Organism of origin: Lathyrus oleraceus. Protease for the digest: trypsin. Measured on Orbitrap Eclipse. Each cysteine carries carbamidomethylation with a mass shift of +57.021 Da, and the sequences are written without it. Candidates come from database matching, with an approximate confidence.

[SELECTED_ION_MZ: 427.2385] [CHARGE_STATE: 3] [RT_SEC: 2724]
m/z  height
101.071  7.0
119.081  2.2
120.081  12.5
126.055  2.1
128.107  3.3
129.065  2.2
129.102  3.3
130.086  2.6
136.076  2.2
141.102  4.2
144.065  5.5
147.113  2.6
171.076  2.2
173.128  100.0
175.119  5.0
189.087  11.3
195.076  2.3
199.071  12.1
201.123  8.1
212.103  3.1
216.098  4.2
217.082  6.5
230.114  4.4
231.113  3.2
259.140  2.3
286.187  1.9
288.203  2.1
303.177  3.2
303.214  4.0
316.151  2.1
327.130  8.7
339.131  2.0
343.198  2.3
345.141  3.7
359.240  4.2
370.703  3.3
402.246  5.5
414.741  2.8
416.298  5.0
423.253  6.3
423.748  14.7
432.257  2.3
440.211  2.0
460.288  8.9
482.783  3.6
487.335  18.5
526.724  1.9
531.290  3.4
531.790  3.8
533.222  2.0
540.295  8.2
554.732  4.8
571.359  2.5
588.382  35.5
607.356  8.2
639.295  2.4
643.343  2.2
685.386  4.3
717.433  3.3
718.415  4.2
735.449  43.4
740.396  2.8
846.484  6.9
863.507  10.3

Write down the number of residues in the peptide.
11 residues in total.

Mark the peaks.
y1 +K at 147.113, y2 +R at 303.214, y3 +L at 416.298, y4 +A at 487.335, y5 +T at 588.382, y6 +F at 735.449, y7 +Q at 863.507, y7²⁺ at 432.257, y8²⁺ +T at 482.783, y9²⁺ +D at 540.295, b2 +SL at 201.123, b3 +D at 316.151, y1-H2O at 129.102, y1-NH3 at 130.086, y2-NH3 at 286.187, y5-NH3 at 571.359, y6-H2O at 717.433, y7-NH3 at 846.484, y7-H2O²⁺ at 423.253, y7-NH3²⁺ at 423.748, y9-H2O²⁺ at 531.290, a2 at 173.128, int. DT-CO at 189.087, int. DT-H2O at 199.071, int. TQ-H2O at 212.103, int. DT at 217.082, int. TQ at 230.114, int. DTQ-H2O at 327.130, int. DTQ at 345.141, imm. Q at 101.071, imm. F at 120.081, y9-H2O²⁺ iso1 at 531.790

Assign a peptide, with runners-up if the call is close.
SLDTQFTALRK [99%]

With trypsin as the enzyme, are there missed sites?
Number missed: 1, directly after R10.

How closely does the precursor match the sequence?
The computed m/z is 427.2383; the error is therefore +0.4 ppm.